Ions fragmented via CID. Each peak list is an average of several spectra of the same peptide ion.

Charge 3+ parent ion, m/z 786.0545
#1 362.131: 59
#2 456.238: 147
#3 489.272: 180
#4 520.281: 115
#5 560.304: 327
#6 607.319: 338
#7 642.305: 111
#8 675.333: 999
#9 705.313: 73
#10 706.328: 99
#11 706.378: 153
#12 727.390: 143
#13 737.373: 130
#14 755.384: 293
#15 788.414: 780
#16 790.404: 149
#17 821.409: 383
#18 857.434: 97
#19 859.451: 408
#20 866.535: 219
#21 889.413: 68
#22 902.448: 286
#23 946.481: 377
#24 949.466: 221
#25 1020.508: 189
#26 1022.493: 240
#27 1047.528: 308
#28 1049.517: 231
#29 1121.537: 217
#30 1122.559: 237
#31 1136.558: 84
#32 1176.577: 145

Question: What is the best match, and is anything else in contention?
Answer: ALAEAEGLFFMETSALDATNVR
Estimated confidence: 99%

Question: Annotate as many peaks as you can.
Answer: internal MET (362.131) | b5 (456.238) | y4 (489.272) | y5 (560.304) | b7 (642.305) | y6 (675.333) | a8 (727.390) | b8-H2O (737.373) | b8 (755.384) | y7 (788.414) | y8 (859.451) | b9 (902.448) | y9 (946.481) | y10 (1047.528) | b10 (1049.517) | y11 (1176.577)

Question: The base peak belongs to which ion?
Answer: The peak at m/z 675.333 is assigned to y6, which represents the last 6 residues (DATNVR), charge 1+.

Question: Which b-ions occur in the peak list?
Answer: b5, b7, b8, b9 and b10.

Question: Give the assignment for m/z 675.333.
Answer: The signal at m/z 675.333 is annotated y6: the last 6 residues (DATNVR), charge 1+.

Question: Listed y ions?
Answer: y4, y5, y6, y7, y8, y9, y10 and y11.